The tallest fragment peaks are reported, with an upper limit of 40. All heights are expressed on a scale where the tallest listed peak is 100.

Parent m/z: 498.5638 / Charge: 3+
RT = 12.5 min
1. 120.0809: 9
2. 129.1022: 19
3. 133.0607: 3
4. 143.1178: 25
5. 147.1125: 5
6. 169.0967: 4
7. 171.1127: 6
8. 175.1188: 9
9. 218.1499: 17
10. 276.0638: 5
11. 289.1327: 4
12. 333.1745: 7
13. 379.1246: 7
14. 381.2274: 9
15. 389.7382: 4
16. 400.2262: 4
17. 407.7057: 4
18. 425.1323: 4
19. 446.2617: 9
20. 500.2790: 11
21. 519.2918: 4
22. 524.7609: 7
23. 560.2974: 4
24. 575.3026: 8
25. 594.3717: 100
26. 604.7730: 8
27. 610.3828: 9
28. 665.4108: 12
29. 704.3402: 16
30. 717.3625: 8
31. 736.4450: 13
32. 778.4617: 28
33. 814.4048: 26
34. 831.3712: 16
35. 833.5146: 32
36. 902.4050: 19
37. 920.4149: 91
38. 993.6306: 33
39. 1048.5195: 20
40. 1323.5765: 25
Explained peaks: 147.1125 y1, 218.1499 y2, 333.1745 y3, 446.2617 y4, 575.3026 y5, 704.3402 y6, 920.4149 y8, 1048.5195 y9, 524.7609 y9++, 604.7730 y10++, 1323.5765 y11, 171.1127 b2, 129.1022 y1-H2O, 902.4050 y8-H2O, 143.1178 a2, 276.0638 int. DC[Carbamidomethyl], 289.1327 int. C[Carbamidomethyl]K
Matches:
#1 GLDC[Carbamidomethyl]KSEEELDAK, 99%
Mods: carbamidomethylation on C4
Chemical formula: C60H100N16O26S
Precursor error: -1.3 ppm
Share of listed intensity explained: 45%
Backbone bonds with an ion: 10 of 12
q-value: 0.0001
Protein match: Proton pump-interactor 1 (CHLRE_03g194350v5, A0A2K3DYI3)
Residues: 159-171
Observed mass: 1492.670 Da
Order taken from the database: G1-L2, S6-E7

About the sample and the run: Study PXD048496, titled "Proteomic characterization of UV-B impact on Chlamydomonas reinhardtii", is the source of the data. This sample is of Chlamydomonas reinhardtii origin. Conditions of this sample: material: cells, membrane-enriched pellet; treatment: UV-B; time: 16 h; medium: High Salt Medium. Proteolysis: trypsin. Recorded on Q Exactive HF.